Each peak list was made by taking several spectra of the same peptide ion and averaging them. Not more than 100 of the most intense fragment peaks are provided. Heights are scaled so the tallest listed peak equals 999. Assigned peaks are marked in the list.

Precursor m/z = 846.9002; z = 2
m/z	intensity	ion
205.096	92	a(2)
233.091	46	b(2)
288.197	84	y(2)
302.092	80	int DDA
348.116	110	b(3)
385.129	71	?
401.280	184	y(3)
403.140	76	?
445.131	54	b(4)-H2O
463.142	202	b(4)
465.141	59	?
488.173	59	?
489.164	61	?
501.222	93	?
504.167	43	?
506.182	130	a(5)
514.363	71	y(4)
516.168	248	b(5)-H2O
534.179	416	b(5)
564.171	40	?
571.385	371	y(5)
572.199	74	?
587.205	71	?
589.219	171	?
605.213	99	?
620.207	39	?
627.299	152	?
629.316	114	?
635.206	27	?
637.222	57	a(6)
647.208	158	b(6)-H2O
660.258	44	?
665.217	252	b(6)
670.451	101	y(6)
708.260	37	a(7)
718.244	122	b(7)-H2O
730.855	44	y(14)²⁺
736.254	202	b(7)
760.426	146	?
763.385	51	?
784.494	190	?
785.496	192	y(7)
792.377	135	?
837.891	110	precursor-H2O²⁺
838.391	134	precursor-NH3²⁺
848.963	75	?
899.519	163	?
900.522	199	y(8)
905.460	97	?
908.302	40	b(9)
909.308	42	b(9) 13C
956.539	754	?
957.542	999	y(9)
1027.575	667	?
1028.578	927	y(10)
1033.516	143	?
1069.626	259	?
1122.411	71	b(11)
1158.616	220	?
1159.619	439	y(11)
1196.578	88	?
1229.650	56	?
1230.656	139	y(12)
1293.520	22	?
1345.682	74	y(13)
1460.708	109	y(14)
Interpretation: TMDDAMAGDN(deam)VGLLLR (0.99)
Molecular formula: C69H117N19O26S2; Intensity explained: 60%; Backbone bonds with an ion: 13 of 15

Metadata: Species: Zea mays. These are CID spectra.